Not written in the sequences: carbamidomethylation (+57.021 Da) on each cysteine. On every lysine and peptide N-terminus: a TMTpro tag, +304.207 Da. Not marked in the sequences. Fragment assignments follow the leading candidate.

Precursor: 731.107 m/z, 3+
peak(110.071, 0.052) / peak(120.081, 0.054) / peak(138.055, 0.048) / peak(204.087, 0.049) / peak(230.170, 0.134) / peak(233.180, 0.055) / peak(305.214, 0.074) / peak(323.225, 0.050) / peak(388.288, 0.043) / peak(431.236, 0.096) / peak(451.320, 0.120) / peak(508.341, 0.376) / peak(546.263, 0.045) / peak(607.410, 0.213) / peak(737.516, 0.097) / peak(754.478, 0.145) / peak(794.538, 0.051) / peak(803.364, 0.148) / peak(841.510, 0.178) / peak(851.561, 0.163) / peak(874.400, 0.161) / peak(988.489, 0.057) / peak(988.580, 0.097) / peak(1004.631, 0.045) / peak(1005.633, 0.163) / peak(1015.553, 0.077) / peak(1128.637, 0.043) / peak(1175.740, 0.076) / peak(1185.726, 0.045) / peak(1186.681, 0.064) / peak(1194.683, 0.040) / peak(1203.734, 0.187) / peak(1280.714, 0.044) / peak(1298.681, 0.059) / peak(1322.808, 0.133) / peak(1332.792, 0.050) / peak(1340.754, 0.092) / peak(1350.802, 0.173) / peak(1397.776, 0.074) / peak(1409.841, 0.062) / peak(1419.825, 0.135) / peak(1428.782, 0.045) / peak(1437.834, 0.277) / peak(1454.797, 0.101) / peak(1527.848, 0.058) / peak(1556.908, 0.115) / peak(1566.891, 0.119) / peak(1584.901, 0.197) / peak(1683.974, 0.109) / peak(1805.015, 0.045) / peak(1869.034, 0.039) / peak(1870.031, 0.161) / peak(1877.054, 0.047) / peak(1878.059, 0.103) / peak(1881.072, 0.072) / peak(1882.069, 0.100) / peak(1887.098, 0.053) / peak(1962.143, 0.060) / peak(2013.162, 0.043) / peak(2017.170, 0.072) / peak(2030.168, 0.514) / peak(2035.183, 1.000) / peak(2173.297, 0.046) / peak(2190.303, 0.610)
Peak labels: 451.32: y1 +K | 508.34: y2 +G | 607.41: y3 +V | 754.48: y4 +F | 841.51: y5 +S | 988.58: y6 +F | 1186.68: y8 +PT | 1340.75: y10 +PG | 1397.78: y11 +G | 1454.80: y12 +G | 737.52: b1 +K | 794.54: b2 +G | 851.56: b3 +G | 1005.63: b5 +PG | 1203.73: b7 +PT | 1350.80: b8 +F | 1437.83: b9 +S | 1584.90: b10 +F | 1683.97: b11 +V | 1185.73: b7-H2O | 1332.79: b8-H2O | 1419.83: b9-H2O | 1566.89: b10-H2O | 1175.74: a7 | 1322.81: a8 | 1409.84: a9 | 1556.91: a10 | 120.08: imm. F | 305.21: intact tag
Shortlist:
  KGGPGPTFSFVGK (0.99)
Modified residues: only the fixed ones
Monoisotopic mass: 2190.2983 Da
Matched intensity: 46%
From protein: RCG51149 (Trir, A6IY38)
Organism: Rattus norvegicus

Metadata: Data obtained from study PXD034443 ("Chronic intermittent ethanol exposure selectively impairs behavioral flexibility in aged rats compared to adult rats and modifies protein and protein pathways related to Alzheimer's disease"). Biological source: Rattus norvegicus. Sample conditions: material: hippocampus; time: young adult (8 weeks old at start); tmt mix: ethanol gavage and water gavage rats; fraction: 23. Protein digestion was performed with trypsin. The spectra were recorded on Q Exactive HF.